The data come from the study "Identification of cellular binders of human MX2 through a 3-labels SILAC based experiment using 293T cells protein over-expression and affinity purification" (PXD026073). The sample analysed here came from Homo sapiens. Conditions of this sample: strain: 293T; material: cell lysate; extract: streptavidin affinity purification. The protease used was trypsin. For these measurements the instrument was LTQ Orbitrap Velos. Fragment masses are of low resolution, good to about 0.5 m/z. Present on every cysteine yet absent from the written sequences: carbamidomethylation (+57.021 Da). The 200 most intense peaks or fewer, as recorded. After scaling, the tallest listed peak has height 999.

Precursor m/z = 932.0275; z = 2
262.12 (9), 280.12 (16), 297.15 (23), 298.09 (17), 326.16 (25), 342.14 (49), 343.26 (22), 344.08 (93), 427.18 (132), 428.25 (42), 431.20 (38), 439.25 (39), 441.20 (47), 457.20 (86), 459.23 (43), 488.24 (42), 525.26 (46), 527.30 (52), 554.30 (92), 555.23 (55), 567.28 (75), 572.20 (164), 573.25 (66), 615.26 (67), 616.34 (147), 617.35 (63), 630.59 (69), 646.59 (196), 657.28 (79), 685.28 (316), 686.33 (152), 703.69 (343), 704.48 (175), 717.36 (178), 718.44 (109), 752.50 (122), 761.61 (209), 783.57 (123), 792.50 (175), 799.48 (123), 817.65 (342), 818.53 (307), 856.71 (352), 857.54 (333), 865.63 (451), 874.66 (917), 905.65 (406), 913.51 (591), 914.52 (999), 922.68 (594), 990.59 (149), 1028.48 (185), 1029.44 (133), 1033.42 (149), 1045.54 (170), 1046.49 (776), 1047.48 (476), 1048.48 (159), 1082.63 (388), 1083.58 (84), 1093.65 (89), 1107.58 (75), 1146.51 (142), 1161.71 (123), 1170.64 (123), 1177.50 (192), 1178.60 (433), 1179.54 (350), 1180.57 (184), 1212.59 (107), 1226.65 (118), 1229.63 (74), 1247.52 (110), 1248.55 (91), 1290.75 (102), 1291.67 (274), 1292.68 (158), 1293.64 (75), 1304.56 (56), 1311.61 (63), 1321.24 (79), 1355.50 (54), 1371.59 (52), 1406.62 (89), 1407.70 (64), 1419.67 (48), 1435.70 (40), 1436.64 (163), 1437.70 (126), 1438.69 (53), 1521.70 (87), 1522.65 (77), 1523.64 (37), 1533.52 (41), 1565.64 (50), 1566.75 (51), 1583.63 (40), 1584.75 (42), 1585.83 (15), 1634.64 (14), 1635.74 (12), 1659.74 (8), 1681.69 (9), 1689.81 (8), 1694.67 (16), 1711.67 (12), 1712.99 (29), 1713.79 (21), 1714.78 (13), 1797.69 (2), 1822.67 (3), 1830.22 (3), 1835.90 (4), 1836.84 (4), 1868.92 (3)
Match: DLLDDLK(+4.03)SELTGK(+4.03)FEK(+4.03) 0.99
Molecular formula: C82H123[2H]12N19O29
Calculated monoisotopic mass: 1862.0426 Da
Matched intensity: 56%
Bonds covered: 13 of 15
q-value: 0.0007
From protein: Annexin A5 (ANXA5, P08758)
Position in protein: 64-79
Organism: Homo sapiens
Order taken from the database: S8-E9
Fragment assignments:
  262.12 y2-18
  280.12 y2
  342.14 b3
  427.18 y3
  428.25 y3 13C
  439.25 b4-18
  457.20 b4
  554.30 b5-18
  572.20 b5
  573.25 b5 13C
  616.34 y5
  617.35 y5 13C
  646.59 y11(2+)
  657.28 a6
  685.28 b6
  686.33 b6 13C
  703.69 y12(2+)
  717.36 y6
  718.44 y6 13C
  752.50 y13-18(2+)
  761.61 y13(2+)
  792.50 b14(2+)
  799.48 b7-18
  865.63 y15-18(2+)
  874.66 y15(2+)
  922.68 precursor-18(2+)
  1028.48 y9-18
  1029.44 y9-18 13C
  1033.42 b9
  1046.49 y9
  1047.48 y9 13C
  1146.51 b10
  1161.71 y10-17
  1178.60 y10
  1179.54 y10 13C
  1229.63 b11-18
  1247.52 b11
  1248.55 b11 13C
  1291.67 y11
  1292.68 y11 13C
  1304.56 b12
  1406.62 y12
  1407.70 y12 13C
  1419.67 b13-17
  1436.64 b13
  1437.70 b13 13C
  1521.70 y13
  1522.65 y13 13C
  1565.64 b14-18
  1712.99 b15